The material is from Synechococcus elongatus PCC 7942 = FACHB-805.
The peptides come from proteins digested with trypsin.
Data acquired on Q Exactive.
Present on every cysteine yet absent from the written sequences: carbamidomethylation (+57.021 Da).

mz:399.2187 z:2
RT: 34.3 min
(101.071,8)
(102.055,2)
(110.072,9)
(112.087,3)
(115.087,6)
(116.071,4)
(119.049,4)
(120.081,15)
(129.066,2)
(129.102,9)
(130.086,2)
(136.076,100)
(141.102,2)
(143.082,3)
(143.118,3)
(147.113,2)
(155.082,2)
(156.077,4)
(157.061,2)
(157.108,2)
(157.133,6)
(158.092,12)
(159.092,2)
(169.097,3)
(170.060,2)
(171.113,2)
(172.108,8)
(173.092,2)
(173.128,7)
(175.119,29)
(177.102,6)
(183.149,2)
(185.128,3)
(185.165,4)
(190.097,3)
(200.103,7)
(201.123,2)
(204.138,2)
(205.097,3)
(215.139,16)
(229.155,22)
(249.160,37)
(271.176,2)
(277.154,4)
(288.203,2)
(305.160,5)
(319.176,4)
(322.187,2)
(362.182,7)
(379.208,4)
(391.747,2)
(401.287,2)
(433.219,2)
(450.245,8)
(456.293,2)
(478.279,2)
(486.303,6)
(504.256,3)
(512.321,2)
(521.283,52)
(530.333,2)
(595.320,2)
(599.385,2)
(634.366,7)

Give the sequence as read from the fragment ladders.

The neutral mass is 796.423 Da for the 2+ precursor at m/z 399.2187.

With water plus a proton (19.018) as the starting point, the y ladder from the C-terminus reads:
y1 175.119: +156.101 = R
y2 322.187: +147.068 = F
y3 379.208: +57.021 = G
y4 450.245: +71.037 = A
y5 521.283: +71.038 = A
y6 634.366: +113.083 = L/I
Gap between the last y ion and the whole peptide (MH+): 163.06 = Y

It matches YIAAGFR, which is 796.423 Da by calculation. The masses do not tell L from I, so that choice is not read from the ladders.

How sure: 99%
Assignments: 101.071 internal AG-CO | 112.087 imm(R-NH3) | 115.087 internal AA-CO | 120.081 imm(F) | 129.066 internal AG | 136.076 imm(Y) | 143.082 internal AA | 157.108 y1-H2O | 157.133 internal IA-CO | 158.092 y1-NH3 | 175.119 y1 | 177.102 internal GF-CO | 185.128 internal IA | 200.103 internal AAG | 205.097 internal GF | 249.160 a2 | 277.154 b2 | 305.160 y2-NH3 | 322.187 y2 | 362.182 y3-NH3 | 379.208 y3 | 433.219 y4-NH3 | 450.245 y4 | 504.256 y5-NH3 | 521.283 y5 | 634.366 y6